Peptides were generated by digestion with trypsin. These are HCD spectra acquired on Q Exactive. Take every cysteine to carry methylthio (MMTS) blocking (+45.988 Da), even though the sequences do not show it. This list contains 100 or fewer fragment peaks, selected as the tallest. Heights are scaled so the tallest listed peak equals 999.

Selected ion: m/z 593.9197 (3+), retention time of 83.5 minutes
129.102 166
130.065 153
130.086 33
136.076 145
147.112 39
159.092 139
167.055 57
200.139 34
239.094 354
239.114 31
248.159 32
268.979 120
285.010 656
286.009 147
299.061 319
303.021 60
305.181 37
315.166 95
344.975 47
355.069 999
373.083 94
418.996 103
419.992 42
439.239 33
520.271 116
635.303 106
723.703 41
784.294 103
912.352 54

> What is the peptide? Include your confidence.
YKFENWGACDGGTGTK
Estimated confidence: 99%
Other contenders: none in contention

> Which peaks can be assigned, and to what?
[(129.102, "y1-H2O"), (130.086, "y1-NH3"), (136.076, "imm Y"), (147.112, "y1"), (159.092, "imm W"), (248.159, "y2"), (305.181, "y3"), (520.271, "y6"), (635.303, "y7"), (784.294, "y8"), (912.352, "y10")]

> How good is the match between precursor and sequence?
Referenced to the computed m/z of 593.9204, the error is -1.1 ppm.